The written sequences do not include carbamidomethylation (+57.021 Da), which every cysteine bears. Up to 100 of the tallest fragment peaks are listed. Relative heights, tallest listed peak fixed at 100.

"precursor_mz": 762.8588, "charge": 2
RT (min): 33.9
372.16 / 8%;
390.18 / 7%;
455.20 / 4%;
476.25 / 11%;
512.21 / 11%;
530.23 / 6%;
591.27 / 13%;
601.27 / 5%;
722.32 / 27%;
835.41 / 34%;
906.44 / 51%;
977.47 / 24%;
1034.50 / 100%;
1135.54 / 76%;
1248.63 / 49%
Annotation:
476.25 y4
591.27 y5
722.32 y6
835.41 y7
906.44 y8
977.47 y9
1034.50 y10
1135.54 y11
1248.63 y12
372.16 b3-18
530.23 b5-18
601.27 b6-18
ID: EM(ox)LTGAALMDEATR
How sure: 0.99
Other contenders: none in contention
Mods: oxidation on M2
Monoisotopic mass: 1523.6960 Da
Mass error: +4.6 ppm
Matched intensity: 95%
Backbone bonds with an ion: 9 of 13
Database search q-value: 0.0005

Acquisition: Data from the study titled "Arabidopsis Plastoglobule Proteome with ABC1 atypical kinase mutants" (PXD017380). Species of origin: Arabidopsis thaliana. Sample conditions: strain: Col-0; time: 2.5 weeks growth; medium: soil, 16 hour photoperiod. The sample was digested using trypsin. The measurements were made on Q Exactive.